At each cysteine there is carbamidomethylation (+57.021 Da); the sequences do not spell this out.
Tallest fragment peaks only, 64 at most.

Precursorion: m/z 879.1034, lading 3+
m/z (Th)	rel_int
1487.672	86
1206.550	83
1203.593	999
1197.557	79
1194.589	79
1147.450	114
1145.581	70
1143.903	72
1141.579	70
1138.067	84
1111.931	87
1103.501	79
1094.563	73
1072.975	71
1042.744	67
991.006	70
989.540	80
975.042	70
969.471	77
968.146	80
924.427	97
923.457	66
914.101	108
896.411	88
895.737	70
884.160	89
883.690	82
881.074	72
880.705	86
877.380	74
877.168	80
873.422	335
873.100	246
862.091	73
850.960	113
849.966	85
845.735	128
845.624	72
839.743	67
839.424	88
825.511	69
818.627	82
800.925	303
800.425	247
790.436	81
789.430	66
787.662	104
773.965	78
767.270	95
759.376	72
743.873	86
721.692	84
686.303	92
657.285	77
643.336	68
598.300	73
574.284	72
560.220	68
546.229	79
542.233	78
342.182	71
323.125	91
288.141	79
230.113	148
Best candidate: none found

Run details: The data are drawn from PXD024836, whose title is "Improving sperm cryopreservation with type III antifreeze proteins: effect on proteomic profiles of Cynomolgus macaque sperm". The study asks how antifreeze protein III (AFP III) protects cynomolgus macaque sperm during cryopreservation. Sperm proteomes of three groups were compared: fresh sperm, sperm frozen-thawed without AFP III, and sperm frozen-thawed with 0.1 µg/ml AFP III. Recorded for this sample: organism: Macaca fascicularis; material: sperm. The protease used was trypsin. The instrument was timsTOF Pro.